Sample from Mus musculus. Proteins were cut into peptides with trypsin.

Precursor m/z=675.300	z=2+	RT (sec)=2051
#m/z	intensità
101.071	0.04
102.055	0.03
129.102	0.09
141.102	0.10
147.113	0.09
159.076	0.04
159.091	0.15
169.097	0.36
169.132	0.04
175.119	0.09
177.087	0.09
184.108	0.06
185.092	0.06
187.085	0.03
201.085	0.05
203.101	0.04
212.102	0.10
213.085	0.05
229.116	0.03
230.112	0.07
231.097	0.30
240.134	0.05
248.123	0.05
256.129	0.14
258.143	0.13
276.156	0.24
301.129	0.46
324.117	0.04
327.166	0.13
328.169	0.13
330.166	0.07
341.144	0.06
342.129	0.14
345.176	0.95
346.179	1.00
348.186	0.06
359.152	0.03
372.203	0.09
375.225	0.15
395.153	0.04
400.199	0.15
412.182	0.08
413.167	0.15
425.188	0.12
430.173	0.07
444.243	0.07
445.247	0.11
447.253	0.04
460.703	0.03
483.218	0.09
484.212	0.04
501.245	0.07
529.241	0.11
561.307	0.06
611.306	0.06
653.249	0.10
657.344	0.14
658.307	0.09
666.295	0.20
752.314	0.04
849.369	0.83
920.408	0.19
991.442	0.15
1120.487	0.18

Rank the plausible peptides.
  QTEAAPVC[+57.0215]C[+57.0215]SAR (confidence 99%)

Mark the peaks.
- y7, 849.369
- precursor-H2O++, 666.295
- y8, 920.408
- y10, 1120.487
- y9, 991.442
- b4-NH3, 413.167
- b3-NH3, 342.129
- y7++, 425.188
- b2-H2O, 212.102
- y5, 653.249
- y1, 175.119
- b5-H2O, 483.218
- b4-H2O, 412.182
- b2, 230.112
- b3-H2O, 341.144
- int(AAP), 240.134
- b2-NH3, 213.085
- a1, 101.071
- y6, 752.314
- imm(E), 102.055
- b3, 359.152
- y8++, 460.703

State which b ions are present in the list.
b2 and b3.

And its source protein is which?
Sialin (Slc17a5, Q8BN82), residues 28 to 39.

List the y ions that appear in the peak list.
y1, y5, y6, y7, y8, y9 and y10.